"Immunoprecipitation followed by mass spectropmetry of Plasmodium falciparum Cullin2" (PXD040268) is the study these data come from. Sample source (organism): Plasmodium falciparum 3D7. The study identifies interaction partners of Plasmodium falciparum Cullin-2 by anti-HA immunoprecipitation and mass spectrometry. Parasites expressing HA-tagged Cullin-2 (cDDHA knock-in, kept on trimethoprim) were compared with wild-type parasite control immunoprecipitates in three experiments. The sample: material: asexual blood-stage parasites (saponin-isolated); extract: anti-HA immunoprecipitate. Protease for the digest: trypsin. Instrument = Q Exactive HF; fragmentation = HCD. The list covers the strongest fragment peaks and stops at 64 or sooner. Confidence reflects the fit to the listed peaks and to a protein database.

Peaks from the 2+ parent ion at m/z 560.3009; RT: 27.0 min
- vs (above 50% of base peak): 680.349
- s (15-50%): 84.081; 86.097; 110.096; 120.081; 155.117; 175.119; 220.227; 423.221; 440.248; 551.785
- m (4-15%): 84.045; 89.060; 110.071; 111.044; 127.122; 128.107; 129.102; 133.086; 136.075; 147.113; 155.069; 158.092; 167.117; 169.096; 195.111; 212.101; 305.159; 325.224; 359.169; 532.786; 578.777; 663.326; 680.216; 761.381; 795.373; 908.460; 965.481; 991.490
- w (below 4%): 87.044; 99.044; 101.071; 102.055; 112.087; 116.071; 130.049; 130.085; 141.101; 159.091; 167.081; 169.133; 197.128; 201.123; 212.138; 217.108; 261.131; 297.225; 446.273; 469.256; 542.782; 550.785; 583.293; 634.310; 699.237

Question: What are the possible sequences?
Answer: [Delta:H(2)C(2)]-KGLDPNFFR
Chance of being right: 90%
Runners-up: nothing close

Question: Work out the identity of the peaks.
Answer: y5 (680.35) | imm L/I (86.10) | imm K-NH3 (84.08) | imm F (120.08) | y1 (175.12) | b1 (155.12) | b4 (440.25) | b4-NH3 (423.22) | precursor-NH3(2+) (551.79) | y8 (965.48) | a1 (127.12) | y1-NH3 (158.09) | y2-NH3 (305.16) | b3 (325.22) | b2-NH3 (195.11) | y6 (795.37) | internal PN (212.10) | y7 (908.46) | internal PNF (359.17) | y5-NH3 (663.33) | b2 (212.14) | y3 (469.26) | b6-NH3 (634.31) | imm R-NH3 (112.09) | y4 (583.29) | a3 (297.23)

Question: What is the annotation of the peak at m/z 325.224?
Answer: The ion b3 accounts for m/z 325.224: the first 3 residues (KGL), charge 1+.